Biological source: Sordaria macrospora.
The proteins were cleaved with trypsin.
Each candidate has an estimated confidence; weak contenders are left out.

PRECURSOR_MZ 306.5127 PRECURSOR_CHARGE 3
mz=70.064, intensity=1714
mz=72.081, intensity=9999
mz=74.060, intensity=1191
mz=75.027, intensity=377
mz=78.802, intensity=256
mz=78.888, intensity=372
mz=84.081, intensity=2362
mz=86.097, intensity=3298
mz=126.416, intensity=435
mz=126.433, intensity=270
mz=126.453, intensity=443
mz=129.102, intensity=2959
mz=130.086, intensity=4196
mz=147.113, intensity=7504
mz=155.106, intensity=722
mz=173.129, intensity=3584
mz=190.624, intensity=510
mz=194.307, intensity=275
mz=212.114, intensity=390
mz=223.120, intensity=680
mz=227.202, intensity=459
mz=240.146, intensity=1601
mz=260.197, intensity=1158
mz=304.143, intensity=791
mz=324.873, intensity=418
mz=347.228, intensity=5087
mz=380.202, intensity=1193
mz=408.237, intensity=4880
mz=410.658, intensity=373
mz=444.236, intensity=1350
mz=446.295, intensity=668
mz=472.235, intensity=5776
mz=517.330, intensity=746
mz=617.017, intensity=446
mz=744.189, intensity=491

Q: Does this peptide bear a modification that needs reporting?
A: Yes: oxidation on M1.

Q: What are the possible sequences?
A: M[Oxidation]RPAVSIK (prob. 0.99)

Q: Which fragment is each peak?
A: [(147.113, "y1+"), (74.060, "y1++"), (260.197, "y2+"), (347.228, "y3+"), (446.295, "y4+"), (517.330, "y5+"), (304.143, "b2+"), (472.235, "b4+"), (129.102, "y1-H2O+"), (130.086, "y1-NH3+"), (240.146, "b2-CH4SO+"), (408.237, "b4-CH4SO+"), (444.236, "a4+"), (70.064, "immonium P"), (72.081, "immonium V"), (84.081, "immonium K-NH3"), (86.097, "immonium L/I")]

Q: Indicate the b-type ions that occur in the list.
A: b2 and b4.

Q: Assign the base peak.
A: You are looking at immonium V at m/z 72.081, which corresponds to the immonium ion of valine.

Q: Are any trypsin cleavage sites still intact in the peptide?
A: None.